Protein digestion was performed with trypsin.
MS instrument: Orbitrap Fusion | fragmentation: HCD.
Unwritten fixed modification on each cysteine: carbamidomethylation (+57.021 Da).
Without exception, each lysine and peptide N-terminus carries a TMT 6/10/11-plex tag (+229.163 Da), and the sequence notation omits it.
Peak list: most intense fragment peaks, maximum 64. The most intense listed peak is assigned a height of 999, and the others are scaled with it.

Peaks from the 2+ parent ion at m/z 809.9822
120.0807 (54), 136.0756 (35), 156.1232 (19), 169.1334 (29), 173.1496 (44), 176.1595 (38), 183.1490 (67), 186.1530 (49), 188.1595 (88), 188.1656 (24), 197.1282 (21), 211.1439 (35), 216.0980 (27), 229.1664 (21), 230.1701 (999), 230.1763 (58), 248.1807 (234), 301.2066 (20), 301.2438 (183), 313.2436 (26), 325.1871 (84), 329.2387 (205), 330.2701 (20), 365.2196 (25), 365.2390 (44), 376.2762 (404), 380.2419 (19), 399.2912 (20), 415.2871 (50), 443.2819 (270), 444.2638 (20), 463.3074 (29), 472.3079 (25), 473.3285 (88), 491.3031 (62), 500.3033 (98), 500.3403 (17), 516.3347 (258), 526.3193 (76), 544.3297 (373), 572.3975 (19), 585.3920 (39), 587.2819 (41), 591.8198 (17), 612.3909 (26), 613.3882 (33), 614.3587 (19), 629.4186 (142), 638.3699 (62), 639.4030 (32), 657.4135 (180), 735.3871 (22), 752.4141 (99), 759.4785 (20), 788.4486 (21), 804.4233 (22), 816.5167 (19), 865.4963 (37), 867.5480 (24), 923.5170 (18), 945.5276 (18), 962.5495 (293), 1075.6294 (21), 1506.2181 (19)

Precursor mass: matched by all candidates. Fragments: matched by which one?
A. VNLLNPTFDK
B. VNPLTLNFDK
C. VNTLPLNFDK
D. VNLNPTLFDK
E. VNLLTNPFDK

VNTLPLNFDK, option C.

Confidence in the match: near certain
Peak labels: imm. F 120.0807 | internal-LP-CO 183.1490 | internal-LP 211.1439 | internal-NT 216.0980 | intact tag 230.1701 | a_1 301.2438 | internal-PLN 325.1871 | b_1 329.2387 | y_1 376.2762 | a_2 415.2871 | b_2 443.2819 | y_2 491.3031 | a_3 516.3347 | b_3-H2O 526.3193 | b_3 544.3297 | internal-PLNFD 587.2819 | a_4 629.4186 | y_3 638.3699 | b_4-H2O 639.4030 | b_4 657.4135 | y_4-NH3 735.3871 | y_4 752.4141 | y_5 865.4963 | b_6 867.5480 | y_6-NH3 945.5276 | y_6 962.5495 | y_7 1075.6294